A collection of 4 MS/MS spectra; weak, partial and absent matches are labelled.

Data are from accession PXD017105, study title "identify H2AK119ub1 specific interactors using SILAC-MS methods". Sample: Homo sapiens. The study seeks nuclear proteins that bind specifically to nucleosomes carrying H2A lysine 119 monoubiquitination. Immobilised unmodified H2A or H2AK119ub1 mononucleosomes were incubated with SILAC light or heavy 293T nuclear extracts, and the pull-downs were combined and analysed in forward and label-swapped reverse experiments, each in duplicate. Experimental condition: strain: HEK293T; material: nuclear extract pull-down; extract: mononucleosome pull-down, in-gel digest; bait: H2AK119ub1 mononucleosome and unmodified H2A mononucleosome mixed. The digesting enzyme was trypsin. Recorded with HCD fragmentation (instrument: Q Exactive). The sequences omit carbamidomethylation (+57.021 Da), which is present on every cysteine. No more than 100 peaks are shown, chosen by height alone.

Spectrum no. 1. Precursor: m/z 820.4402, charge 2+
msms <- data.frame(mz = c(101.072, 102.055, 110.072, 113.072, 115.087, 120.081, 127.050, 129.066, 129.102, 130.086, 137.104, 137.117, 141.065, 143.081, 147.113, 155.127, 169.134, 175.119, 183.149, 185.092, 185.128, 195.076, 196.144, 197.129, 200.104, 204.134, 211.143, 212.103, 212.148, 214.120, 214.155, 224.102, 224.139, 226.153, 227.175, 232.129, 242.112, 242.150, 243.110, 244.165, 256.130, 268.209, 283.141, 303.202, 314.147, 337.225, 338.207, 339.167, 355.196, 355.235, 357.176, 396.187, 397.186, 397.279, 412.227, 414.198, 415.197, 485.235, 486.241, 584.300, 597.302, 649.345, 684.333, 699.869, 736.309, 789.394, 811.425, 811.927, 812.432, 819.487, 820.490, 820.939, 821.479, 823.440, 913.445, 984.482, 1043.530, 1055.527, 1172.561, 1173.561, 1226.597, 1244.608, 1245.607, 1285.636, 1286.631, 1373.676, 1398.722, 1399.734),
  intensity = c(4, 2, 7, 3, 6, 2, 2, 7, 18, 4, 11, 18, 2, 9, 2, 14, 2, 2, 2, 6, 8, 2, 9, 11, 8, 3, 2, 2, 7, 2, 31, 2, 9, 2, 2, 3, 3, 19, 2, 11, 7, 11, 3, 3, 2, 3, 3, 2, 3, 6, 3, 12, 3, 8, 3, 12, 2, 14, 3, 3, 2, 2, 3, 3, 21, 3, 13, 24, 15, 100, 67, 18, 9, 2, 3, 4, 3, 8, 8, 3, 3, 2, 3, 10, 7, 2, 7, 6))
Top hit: QLLLEGSLRM[Oxidation]KEGK plus a sodium ion in place of a proton (+21.982 Da), site not determined [0.40]
Precursor neutral mass: 1638.866 Da
Explained peaks: 147.113 = y1, 204.134 = y2, 1043.530 = y9, 1172.561 = y10, 1285.636 = y11, 1398.722 = y12, 699.869 = y12(2+), 242.150 = b2, 355.235 = b3, 129.102 = y1-H2O, 130.086 = y1-NH3, 485.235 = y8-NH3(2+), 224.139 = b2-H2O, 337.225 = b3-H2O, 338.207 = b3-NH3, 101.072 = a1, 214.155 = a2, 811.425 = precursor-H2O(2+), 811.927 = precursor-NH3(2+), 102.055 = immonium E, 812.432 = precursor-NH3(2+) isotope, 1173.561 = y10 isotope, 1286.631 = y11 isotope, 1399.734 = y12 isotope

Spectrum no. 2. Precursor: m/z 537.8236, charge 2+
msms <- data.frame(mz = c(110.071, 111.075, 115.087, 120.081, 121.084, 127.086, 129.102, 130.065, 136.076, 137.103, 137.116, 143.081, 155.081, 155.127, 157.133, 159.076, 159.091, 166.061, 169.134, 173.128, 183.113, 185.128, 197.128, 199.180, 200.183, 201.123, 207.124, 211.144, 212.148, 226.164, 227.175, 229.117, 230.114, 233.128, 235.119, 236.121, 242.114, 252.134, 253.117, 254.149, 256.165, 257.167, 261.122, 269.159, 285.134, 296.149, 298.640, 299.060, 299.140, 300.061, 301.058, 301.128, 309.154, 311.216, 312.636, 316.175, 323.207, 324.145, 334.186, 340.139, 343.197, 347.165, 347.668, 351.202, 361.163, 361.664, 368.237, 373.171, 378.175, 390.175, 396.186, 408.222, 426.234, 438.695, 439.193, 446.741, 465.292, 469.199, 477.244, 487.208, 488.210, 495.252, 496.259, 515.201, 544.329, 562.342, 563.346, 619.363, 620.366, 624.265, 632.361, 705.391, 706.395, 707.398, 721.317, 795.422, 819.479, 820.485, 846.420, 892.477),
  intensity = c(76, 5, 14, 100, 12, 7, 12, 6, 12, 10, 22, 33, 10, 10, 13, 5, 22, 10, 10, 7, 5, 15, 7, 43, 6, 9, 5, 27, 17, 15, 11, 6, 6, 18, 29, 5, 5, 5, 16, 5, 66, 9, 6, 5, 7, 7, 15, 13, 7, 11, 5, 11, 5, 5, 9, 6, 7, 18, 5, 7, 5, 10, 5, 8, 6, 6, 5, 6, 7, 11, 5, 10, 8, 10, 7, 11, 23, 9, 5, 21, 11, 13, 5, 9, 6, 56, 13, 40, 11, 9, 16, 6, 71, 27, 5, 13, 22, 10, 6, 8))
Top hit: AALLSGPPGVGK[Label:13C(6)15N(2)] [0.99]
Molecular formula: C42[13C]6H83N11[15N]2O14
Calculated monoisotopic mass: 1073.6324 Da
Organism: Homo sapiens
Precursor neutral mass: 1073.633 Da
Explained peaks: 155.127 = y1, 311.216 = y3, 368.237 = y4, 465.292 = y5, 562.342 = y6, 619.363 = y7, 706.395 = y8, 819.479 = y9, 143.081 = b2, 256.165 = b3, 137.116 = y1-H2O, 115.087 = a2, 242.114 = int SGP, 252.134 = int GPP, 254.149 = int PGV, 309.154 = int GPPG, 351.202 = int PPGV, 408.222 = int PPGVG, 257.167 = b3 isotope, 563.346 = y6 isotope, 620.366 = y7 isotope, 707.398 = y8 isotope, 820.485 = y9 isotope

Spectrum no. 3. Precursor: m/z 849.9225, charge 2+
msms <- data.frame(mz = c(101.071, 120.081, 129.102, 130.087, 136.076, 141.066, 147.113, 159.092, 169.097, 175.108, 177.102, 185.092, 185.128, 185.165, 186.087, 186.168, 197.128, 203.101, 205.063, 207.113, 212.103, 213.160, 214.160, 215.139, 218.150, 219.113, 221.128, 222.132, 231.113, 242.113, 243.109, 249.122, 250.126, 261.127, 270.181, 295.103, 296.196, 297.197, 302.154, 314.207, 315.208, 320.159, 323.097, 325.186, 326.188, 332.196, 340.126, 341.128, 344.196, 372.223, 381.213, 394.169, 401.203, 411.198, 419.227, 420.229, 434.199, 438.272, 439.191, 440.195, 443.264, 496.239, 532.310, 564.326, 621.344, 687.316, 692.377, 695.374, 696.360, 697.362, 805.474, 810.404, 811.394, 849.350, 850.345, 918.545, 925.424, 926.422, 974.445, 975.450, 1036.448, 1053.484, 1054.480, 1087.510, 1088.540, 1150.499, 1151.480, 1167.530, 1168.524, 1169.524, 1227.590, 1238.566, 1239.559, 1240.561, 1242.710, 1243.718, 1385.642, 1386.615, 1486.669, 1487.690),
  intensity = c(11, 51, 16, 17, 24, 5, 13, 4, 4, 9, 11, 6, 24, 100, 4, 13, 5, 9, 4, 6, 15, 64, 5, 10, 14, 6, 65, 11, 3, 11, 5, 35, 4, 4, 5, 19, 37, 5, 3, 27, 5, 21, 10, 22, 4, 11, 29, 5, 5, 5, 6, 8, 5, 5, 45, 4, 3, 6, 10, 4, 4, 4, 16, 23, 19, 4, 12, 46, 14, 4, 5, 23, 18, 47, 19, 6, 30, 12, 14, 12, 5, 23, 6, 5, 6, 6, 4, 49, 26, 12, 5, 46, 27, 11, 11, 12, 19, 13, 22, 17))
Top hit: VITFANQDDYISFR[Label:13C(6)15N(4)] [0.99]
Molecular formula: C71[13C]6H113N15[15N]4O24
Calculated monoisotopic mass: 1697.8289 Da
Organism: Homo sapiens
Precursor neutral mass: 1697.830 Da
Explained peaks: 185.128 = y1, 332.196 = y2, 419.227 = y3, 695.374 = y5, 810.404 = y6, 925.424 = y7, 1053.484 = y8, 1238.566 = y10, 1385.642 = y11, 1486.669 = y12, 213.160 = b2, 314.207 = b3, 532.310 = b5, 1167.530 = b10, 1036.448 = y8-NH3, 296.196 = b3-H2O, 443.264 = b4-H2O, 1150.499 = b10-NH3, 185.165 = a2, 186.087 = int AN, 197.128 = int IT-H2O, 215.139 = int IT, 219.113 = int FA, 221.128 = int TF-CO, 231.113 = int TF-H2O, 243.109 = int NQ, 249.122 = int TF, 320.159 = int TFA, 434.199 = int TFAN, 101.071 = immonium Q, 120.081 = immonium F, 136.076 = immonium Y, 186.168 = a2 isotope, 222.132 = int TF-CO isotope, 250.126 = int TF isotope, 297.197 = b3-H2O isotope, 315.208 = b3 isotope, 420.229 = y3 isotope, 926.422 = y7 isotope, 1054.480 = y8 isotope, 1168.524 = b10 isotope, 1169.524 = b10 2nd isotope, 1239.559 = y10 isotope, 1240.561 = y10 2nd isotope

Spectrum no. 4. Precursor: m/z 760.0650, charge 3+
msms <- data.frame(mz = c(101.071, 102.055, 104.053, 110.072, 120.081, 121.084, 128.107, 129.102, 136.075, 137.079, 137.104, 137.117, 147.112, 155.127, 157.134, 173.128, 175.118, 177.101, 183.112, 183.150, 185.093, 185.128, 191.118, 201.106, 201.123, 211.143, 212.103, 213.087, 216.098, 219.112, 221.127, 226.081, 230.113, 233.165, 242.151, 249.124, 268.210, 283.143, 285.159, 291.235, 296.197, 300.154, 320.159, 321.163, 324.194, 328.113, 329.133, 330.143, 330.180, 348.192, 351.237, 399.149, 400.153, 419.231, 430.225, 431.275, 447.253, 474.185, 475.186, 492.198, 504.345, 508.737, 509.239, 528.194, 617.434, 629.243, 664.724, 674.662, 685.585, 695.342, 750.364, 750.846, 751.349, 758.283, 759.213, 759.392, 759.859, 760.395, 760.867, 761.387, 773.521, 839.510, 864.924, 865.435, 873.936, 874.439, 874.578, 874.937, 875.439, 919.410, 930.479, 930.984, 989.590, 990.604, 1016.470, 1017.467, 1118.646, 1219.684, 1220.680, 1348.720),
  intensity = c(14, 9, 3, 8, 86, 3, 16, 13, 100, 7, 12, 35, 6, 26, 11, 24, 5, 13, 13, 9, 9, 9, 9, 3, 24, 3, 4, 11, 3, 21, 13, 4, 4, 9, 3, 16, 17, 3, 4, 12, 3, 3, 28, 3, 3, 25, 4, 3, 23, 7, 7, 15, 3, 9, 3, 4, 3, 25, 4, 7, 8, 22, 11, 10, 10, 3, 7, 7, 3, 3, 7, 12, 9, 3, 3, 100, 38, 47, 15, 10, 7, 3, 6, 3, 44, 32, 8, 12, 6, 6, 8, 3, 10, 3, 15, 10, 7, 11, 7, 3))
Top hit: VTFALPDDAETEDTGVLNVK[Label:13C(6)15N(2)]K[Label:13C(6)15N(2)] [0.99]
Molecular formula: C87[13C]12H160N20[15N]4O36
Calculated monoisotopic mass: 2277.1711 Da
Organism: Homo sapiens
Precursor neutral mass: 2277.173 Da
Explained peaks: 155.127 = y1, 291.235 = y2, 504.345 = y4, 617.434 = y5, 773.521 = y7, 874.578 = y8, 989.590 = y9, 1118.646 = y10, 1219.684 = y11, 1348.720 = y12, 873.936 = y16(2+), 930.479 = y17(2+), 201.123 = b2, 348.192 = b3, 419.231 = b4, 137.117 = y1-H2O, 864.924 = y16-H2O(2+), 183.112 = b2-H2O, 330.180 = b3-H2O, 173.128 = a2, 320.159 = int TFA, 328.113 = int PDD, 399.149 = int PDDA, 528.194 = int PDDAE, 629.243 = int PDDAET, 102.055 = immonium E, 120.081 = immonium F, 121.084 = immonium F isotope, 321.163 = int TFA isotope, 400.153 = int PDDA isotope, 874.439 = y16(2+) isotope, 874.937 = y16(2+) 2nd isotope, 875.439 = y16(2+) 3rd isotope, 930.984 = y17(2+) isotope, 1220.680 = y11 isotope